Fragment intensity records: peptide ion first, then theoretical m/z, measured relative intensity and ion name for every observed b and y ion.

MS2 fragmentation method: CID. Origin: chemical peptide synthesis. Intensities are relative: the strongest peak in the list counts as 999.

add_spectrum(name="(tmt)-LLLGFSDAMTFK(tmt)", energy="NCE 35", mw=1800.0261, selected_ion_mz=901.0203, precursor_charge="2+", moz=np.array([343.254, 376.276, 456.338, 471.252, 514.768, 523.344, 569.422, 588.302, 616.813, 624.392, 626.444, 673.355, 755.432, 773.512, 826.469, 860.544, 941.496, 975.571, 1028.528, 1046.608, 1175.597, 1177.649, 1232.618, 1278.697, 1345.702, 1425.765, 1458.786]), relInt=np.array([390, 220, 649, 20, 20, 180, 480, 10, 10, 240, 280, 20, 180, 300, 999, 140, 210, 649, 430, 120, 260, 100, 819, 100, 410, 60, 270]), assignment=["b1", "y1", "b2", "y6²⁺", "y7²⁺", "y2", "b3", "y8²⁺", "y9²⁺", "y3", "b4", "y10²⁺", "y4", "b5", "y5", "b6", "y6", "b7", "y7", "b8", "y8", "b9", "y9", "b10", "y10", "b11", "y11"])

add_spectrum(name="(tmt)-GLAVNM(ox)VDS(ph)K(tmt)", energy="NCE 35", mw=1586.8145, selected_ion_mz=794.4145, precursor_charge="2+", moz=np.array([287.192, 376.276, 400.276, 452.706, 471.313, 509.728, 543.274, 559.262, 570.381, 651.322, 658.301, 684.424, 757.369, 831.460, 904.405, 930.528, 1018.448, 1045.555, 1117.516, 1188.553, 1212.553, 1301.637]), relInt=np.array([60, 719, 270, 20, 320, 20, 879, 30, 390, 70, 110, 290, 110, 190, 110, 160, 250, 999, 130, 120, 70, 30]), assignment=["b1", "y1", "b2", "y5²⁺", "b3", "y6²⁺", "y2", "y7²⁺", "b4", "y9²⁺", "y3", "b5", "y4", "b6", "y5", "b7", "y6", "b8", "y7", "y8", "b9", "y9"])

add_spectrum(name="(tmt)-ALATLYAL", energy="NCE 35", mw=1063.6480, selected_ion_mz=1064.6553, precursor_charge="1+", moz=np.array([414.291, 485.328, 586.376, 699.460, 862.524, 933.561]), relInt=np.array([90, 150, 290, 589, 999, 999]), assignment=["b2", "b3", "b4", "b5", "b6", "b7"])

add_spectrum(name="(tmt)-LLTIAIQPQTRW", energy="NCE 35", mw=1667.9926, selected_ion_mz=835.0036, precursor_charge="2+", moz=np.array([343.254, 361.198, 456.338, 462.246, 557.386, 590.305, 607.338, 670.470, 687.357, 732.959, 741.507, 815.416, 854.591, 928.500, 982.650, 999.537, 1079.703, 1112.621, 1207.761, 1213.669, 1308.809, 1326.753]), relInt=np.array([480, 10, 579, 20, 400, 30, 20, 430, 470, 370, 999, 230, 280, 270, 470, 480, 30, 260, 20, 390, 20, 320]), assignment=["b1", "y2", "b2", "y3", "b3", "y4", "y10²⁺", "b4", "y5", "b11²⁺", "b5", "y6", "b6", "y7", "b7", "y8", "b8", "y9", "b9", "y10", "b10", "y11"])

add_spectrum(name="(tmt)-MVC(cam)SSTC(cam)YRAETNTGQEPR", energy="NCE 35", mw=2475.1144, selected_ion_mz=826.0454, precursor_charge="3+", moz=np.array([272.172, 361.211, 401.214, 451.720, 460.279, 529.273, 551.760, 586.294, 620.310, 629.810, 687.342, 707.342, 711.342, 723.331, 787.852, 791.357, 794.374, 801.385, 838.376, 841.881, 885.397, 895.422, 902.433, 928.913, 945.921, 974.432, 1008.929, 1031.475, 1038.461, 1055.452, 1058.463, 1102.512, 1151.509, 1218.516, 1421.677]), relInt=np.array([240, 70, 10, 10, 90, 50, 20, 60, 90, 40, 140, 70, 60, 50, 290, 70, 699, 100, 30, 40, 60, 170, 170, 70, 80, 110, 250, 90, 450, 60, 320, 999, 130, 30, 20]), assignment=["y2", "b1", "y3", "y8²⁺", "b2", "y4", "y10²⁺", "y5", "b3", "y11²⁺", "y6", "b4", "y12²⁺", "b10²⁺", "b11²⁺", "y13²⁺", "b5", "y7", "b12²⁺", "y14²⁺", "y15²⁺", "b6", "y8", "y16²⁺", "b14²⁺", "b15²⁺", "y17²⁺", "y9", "b16²⁺", "b7", "y18²⁺", "y10", "b18²⁺", "b8", "y12"])

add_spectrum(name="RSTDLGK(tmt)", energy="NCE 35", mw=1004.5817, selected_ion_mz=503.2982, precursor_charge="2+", moz=np.array([230.611, 244.140, 331.208, 345.188, 376.276, 381.732, 425.248, 433.297, 460.215, 546.381, 573.299, 630.321, 661.408, 762.456, 849.488]), relInt=np.array([90, 20, 20, 20, 90, 10, 60, 140, 949, 999, 30, 20, 50, 30, 230]), assignment=["b4²⁺", "b2", "y4²⁺", "b3", "y1", "y5²⁺", "y6²⁺", "y2", "b4", "y3", "b5", "b6", "y4", "y5", "y6"])

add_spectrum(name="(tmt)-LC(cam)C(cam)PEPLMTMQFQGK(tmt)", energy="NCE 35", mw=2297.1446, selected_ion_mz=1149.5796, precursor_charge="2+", moz=np.array([343.254, 376.276, 433.297, 503.285, 561.356, 663.316, 705.378, 708.424, 760.368, 818.425, 836.483, 889.411, 898.441, 967.523, 978.456, 986.464, 1068.571, 1099.548, 1199.611, 1230.588, 1312.695, 1331.636, 1409.748, 1462.676, 1538.791, 1590.735, 1635.844, 1737.803, 1795.874, 1865.862, 1922.883, 1955.905]), relInt=np.array([80, 60, 180, 190, 150, 350, 30, 240, 30, 70, 160, 829, 20, 240, 30, 60, 410, 270, 290, 270, 50, 120, 999, 120, 50, 170, 629, 100, 140, 120, 40, 130]), assignment=["b1", "y1", "y2", "b2", "y3", "b3", "y10²⁺", "y4", "b4", "y12²⁺", "y5", "b5", "y13²⁺", "y6", "y14²⁺", "b6", "y7", "b7", "y8", "b8", "y9", "b9", "y10", "b10", "y11", "b11", "y12", "b12", "y13", "b13", "b14", "y14"])

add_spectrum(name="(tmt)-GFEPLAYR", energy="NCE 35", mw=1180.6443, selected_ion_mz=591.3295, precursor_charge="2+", moz=np.array([175.119, 287.192, 338.182, 374.703, 409.219, 434.260, 563.303, 619.356, 660.355, 748.399, 773.440, 844.477, 895.467, 1007.540]), relInt=np.array([70, 70, 40, 10, 40, 110, 999, 909, 60, 70, 290, 559, 70, 240]), assignment=["y1", "b1", "y2", "y6²⁺", "y3", "b2", "b3", "y5", "b4", "y6", "b5", "b6", "y7", "b7"])

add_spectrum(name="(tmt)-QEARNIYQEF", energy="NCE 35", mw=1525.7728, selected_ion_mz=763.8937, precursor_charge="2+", moz=np.array([358.229, 414.730, 471.272, 485.243, 487.271, 520.762, 552.804, 558.308, 586.251, 616.833, 681.354, 699.335, 714.410, 828.453, 941.537, 969.479, 1040.516, 1104.600, 1169.559, 1232.658]), relInt=np.array([50, 20, 50, 10, 130, 20, 80, 30, 30, 250, 999, 60, 70, 20, 50, 20, 160, 70, 60, 30]), assignment=["b1", "b5²⁺", "b6²⁺", "y7²⁺", "b2", "y8²⁺", "b7²⁺", "b3", "y4", "b8²⁺", "b9²⁺", "y5", "b4", "b5", "b6", "y7", "y8", "b7", "y9", "b8"])